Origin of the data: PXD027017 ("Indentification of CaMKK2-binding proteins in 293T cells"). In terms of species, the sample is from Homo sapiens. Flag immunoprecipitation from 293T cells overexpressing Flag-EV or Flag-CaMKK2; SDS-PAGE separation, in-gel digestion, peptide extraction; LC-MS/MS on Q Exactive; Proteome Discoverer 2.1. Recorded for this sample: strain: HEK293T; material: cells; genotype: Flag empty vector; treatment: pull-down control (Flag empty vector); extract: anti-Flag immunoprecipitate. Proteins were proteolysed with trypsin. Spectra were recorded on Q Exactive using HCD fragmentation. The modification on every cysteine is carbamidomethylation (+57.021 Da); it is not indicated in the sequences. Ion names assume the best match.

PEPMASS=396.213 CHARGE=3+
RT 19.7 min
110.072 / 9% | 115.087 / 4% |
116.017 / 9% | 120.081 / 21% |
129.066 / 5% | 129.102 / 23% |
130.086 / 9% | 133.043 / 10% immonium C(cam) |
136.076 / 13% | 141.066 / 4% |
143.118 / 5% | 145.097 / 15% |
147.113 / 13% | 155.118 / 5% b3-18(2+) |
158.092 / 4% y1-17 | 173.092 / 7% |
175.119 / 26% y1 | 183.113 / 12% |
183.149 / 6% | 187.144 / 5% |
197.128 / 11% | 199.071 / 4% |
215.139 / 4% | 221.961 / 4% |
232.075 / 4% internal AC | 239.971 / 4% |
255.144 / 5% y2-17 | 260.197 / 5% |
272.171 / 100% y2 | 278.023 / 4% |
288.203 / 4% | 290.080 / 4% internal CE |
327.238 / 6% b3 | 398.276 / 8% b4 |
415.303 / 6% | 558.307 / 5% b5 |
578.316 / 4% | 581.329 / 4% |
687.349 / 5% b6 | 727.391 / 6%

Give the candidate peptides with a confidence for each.
KVVACELDPR
Est. probability: 99%

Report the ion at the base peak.
Ion y2 is the peak at m/z 272.171: the last 2 residues (PR), charge 1+.

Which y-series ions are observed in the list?
y1 and y2.

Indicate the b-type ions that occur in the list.
b3, b4, b5 and b6.

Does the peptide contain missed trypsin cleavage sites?
Missed sites: 1, after K1.